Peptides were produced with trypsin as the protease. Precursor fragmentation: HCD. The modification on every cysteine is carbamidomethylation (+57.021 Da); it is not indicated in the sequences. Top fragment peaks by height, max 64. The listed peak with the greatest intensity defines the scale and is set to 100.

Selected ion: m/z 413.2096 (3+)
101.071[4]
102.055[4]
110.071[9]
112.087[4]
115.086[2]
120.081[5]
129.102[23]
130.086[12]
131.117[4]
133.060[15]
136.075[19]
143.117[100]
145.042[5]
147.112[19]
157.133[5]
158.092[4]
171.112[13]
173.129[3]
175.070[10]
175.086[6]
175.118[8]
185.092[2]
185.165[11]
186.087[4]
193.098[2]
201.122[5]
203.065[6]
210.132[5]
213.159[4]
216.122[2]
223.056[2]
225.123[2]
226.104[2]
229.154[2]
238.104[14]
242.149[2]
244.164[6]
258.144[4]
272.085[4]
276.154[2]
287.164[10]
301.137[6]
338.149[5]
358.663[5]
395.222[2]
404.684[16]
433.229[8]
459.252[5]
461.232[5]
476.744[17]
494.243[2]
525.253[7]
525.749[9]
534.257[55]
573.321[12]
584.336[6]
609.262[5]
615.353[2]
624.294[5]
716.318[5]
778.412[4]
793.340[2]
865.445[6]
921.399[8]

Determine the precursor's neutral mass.
(m/z − 1.00728) × 3 = 1236.607 Da.

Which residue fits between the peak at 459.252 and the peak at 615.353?
A gap of 156.101 fits arginine (R), residue mass 156.101.

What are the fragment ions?
a2 143.117, y9++ 534.257, y1-H2O 129.102, y1 147.112, Y immonium 136.075, y8++ 476.744, b2 171.112, y1-NH3 130.086, int. SS 175.070, y9-NH3++ 525.749, y7++ 433.229, y9-H2O++ 525.253, y7 865.445, int. DS 203.065, y4 459.252, y6 778.412, Q immonium 101.071, R-NH3 immonium 112.087, a3 258.144, y5 615.353, int. PS 185.092

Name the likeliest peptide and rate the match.
GIDSSYRPSQK
Probability correct: 99%

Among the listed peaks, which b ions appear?
b2.

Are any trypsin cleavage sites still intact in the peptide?
Zero missed sites.

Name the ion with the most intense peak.
m/z 143.117 is a2: the first 2 residues (GI), charge 1+, minus CO.

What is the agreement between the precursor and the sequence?
Calc. m/z 413.2106, error -2.3 ppm.